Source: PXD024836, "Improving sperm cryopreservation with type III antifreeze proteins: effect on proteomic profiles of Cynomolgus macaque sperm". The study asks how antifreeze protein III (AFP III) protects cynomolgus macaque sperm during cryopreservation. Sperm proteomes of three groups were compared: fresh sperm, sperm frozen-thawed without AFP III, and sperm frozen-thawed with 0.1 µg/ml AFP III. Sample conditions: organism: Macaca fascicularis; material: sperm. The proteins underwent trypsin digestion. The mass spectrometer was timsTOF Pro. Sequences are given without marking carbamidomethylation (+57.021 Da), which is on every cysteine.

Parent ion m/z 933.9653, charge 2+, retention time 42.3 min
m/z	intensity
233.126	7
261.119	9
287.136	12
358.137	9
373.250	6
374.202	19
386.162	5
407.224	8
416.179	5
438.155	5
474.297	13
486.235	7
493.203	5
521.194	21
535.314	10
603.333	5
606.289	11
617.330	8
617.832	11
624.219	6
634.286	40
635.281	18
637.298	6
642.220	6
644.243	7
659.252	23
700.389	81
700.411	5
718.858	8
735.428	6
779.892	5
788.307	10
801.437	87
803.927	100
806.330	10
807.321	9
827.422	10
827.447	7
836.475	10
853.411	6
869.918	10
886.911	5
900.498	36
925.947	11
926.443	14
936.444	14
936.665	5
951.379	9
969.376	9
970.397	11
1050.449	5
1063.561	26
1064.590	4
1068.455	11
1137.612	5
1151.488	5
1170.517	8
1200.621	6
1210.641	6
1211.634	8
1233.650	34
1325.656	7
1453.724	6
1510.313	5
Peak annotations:
mz,ion
407.22,y3
535.31,y4
735.43,y6
836.48,y7
1233.65,y10
617.33,y10^2
803.93,y13^2
358.14,b3
521.19,b4
634.29,b5
493.20,a4
606.29,a5
374.20,int PYI
617.83,y10^2 isotope
Proposed sequence: MEPYIPHYTSLKPYK 99%
PTMs: none
Calculated mass: 1865.9386 Da
Explained intensity: 33%
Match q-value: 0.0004